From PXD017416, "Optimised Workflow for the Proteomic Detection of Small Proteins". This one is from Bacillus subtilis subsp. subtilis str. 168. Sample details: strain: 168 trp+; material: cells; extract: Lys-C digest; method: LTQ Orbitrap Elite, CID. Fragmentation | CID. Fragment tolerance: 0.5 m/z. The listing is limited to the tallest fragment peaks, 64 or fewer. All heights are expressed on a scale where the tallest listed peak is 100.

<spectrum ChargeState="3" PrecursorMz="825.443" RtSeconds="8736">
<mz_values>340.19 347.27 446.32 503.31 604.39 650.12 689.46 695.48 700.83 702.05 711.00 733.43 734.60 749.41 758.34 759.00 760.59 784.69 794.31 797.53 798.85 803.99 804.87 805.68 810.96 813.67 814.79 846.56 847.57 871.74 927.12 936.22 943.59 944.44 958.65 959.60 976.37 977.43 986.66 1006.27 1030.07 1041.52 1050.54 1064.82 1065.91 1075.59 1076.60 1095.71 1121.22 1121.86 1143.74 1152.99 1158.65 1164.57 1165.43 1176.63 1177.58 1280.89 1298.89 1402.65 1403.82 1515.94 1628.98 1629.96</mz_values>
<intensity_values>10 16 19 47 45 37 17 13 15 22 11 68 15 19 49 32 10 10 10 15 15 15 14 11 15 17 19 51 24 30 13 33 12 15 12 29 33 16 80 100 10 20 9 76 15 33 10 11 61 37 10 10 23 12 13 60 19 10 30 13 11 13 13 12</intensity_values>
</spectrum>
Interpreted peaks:
347.27: y3
446.32: y4
503.31: y5
604.39: y6
650.12: y12²⁺
689.46: b6
700.83: y13²⁺
702.05: b13²⁺
733.43: y7
734.60: y7 13C
749.41: b14-H2O²⁺
758.34: b14²⁺
814.79: y15²⁺ or b15²⁺
846.56: y8
847.57: y8 13C
871.74: b16²⁺
927.12: b17-H2O²⁺
936.22: b17²⁺
959.60: y9
976.37: b9
977.43: b9 13C
986.66: b18²⁺
1006.27: b19-H2O²⁺
1064.82: b20²⁺
1075.59: b10
1076.60: b10 13C
1095.71: y21²⁺
1121.22: b21²⁺
1143.74: y22-H2O²⁺
1152.99: y22²⁺
1164.57: b22²⁺
1176.63: b11
1177.58: b11 13C
1298.89: y12
1402.65: b13
1403.82: b13 13C
1628.98: b15
1629.96: b15 13C
ID: [+57.0215]-LNGFAEGTEVTPELLLETGVISK [55%]; else something unlisted [45%]
Observed mass: 2473.307 Da